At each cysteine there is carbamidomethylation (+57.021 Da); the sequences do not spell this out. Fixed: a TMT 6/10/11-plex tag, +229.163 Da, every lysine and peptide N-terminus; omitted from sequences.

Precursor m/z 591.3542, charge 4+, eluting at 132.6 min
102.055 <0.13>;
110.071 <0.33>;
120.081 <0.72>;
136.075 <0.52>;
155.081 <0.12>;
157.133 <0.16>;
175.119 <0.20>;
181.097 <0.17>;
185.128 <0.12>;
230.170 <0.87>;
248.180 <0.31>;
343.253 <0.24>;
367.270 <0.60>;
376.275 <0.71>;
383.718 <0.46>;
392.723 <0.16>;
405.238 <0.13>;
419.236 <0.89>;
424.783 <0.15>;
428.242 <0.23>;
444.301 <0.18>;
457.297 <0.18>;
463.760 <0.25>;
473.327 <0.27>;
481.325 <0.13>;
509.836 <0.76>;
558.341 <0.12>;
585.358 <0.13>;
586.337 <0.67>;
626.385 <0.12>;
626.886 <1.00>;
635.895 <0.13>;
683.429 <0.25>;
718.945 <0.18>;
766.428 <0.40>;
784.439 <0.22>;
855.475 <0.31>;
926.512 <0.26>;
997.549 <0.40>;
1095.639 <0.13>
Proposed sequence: INEPTAAAIAYGLDKK - near certain
Formula: C99[13C]12H183N22[15N]3O30 | Calculated monoisotopic mass: 2361.3876 Da | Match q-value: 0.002 | Cleavage: one end was not made by the enzyme
Assignments: y1 376.28, y2(2+) 367.27, y3(2+) 424.78, y4(2+) 481.33, y5(2+) 509.84, y7(2+) 626.89, y8(2+) 683.43, y9(2+) 718.95, b1 343.25, b2 457.30, b3 586.34, b5 784.44, b6 855.48, b7 926.51, b8 997.55, b5-18 766.43, a3 558.34, AI-28 internal 157.13, AI internal 185.13, imm E 102.06, imm Y 136.08, whole tag 230.17

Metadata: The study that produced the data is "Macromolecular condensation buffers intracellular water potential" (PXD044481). The sample was obtained from Mus musculus. The sample: material: primary lung fibroblasts; tmt channels: control, hypoosmotic, hyperosmotic, low temperature, high temperature (duplicates) mixed in one run. Proteolysis was carried out with trypsin. The instrument was Q Exactive, and the fragmentation method was HCD.